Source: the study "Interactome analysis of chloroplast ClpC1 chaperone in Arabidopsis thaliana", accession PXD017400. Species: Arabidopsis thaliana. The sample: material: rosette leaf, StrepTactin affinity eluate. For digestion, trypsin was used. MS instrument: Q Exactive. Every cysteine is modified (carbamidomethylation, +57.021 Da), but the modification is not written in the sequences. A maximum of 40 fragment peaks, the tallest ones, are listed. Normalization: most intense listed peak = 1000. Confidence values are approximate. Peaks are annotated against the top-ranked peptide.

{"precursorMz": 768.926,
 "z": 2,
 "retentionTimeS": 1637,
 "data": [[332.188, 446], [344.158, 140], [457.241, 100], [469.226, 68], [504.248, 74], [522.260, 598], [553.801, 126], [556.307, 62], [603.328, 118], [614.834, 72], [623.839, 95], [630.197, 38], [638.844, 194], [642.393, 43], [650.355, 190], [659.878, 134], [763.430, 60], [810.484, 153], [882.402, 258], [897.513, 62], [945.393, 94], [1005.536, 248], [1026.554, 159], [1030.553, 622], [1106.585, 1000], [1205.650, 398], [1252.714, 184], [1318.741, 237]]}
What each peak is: 522.26 = y(4) | 650.36 = y(5) | 763.43 = y(6) | 1005.54 = y(8) | 1106.59 = y(9) | 553.80 = y(9)++ | 1205.65 = y(10) | 603.33 = y(10)++ | 1318.74 = y(11) | 659.88 = y(11)++ | 504.25 = y(4)-H2O | 344.16 = int TNQ | 457.24 = int TNQL
Sequence: AFLVTNQLKPYDK
ID confidence: 99%
Mods: none | Share of listed intensity explained: 57% | Cleavages seen: 7 of 12 | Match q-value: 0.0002